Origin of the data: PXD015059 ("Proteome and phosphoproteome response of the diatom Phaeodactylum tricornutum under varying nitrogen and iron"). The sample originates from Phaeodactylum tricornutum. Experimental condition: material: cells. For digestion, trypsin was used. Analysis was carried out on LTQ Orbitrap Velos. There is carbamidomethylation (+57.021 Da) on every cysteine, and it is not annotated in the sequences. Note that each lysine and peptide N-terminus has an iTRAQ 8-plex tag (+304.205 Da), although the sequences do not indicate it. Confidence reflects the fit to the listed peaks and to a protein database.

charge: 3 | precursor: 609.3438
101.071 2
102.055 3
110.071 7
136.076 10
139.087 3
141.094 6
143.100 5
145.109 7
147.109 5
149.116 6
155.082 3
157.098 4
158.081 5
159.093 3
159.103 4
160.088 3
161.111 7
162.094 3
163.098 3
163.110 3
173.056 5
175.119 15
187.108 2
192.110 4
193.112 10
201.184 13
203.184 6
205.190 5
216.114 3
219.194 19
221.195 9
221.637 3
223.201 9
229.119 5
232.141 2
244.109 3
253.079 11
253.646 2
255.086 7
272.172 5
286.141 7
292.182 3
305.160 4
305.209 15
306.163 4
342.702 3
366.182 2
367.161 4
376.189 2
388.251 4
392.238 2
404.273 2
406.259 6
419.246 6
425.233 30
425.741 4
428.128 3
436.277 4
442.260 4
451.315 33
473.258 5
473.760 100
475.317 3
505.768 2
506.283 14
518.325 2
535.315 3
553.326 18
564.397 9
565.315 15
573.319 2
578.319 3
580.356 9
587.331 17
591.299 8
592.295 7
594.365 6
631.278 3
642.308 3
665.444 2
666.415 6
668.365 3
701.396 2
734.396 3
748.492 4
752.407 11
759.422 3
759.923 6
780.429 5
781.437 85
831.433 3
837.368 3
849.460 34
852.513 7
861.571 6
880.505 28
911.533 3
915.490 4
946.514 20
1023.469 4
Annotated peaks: 102.055 Imm-E | 155.082 internal PG | 173.056 internal GD | 229.119 internal ID | 305.209 tag ion | 367.161 internal PPGD | 406.259 b1 | 425.233 y5^2 | 451.315 y1 | 473.760 y6^2 | 535.315 b2-H2O | 553.326 b2 | 580.356 y2 | 666.415 b3 | 734.396 y4-H2O | 752.407 y4 | 781.437 b4 | 849.460 y5 | 852.513 a5 | 880.505 b5 | 946.514 y6
Likeliest peptide: TFIDVPPGDEK
Confidence: almost certain, 99%
Other candidates: none in contention
Molecular formula: C69[13C]14H132N18[15N]2O25
Explained intensity: 51%
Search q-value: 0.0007
Organism: Phaeodactylum tricornutum
Measured neutral mass: 1825.010 Da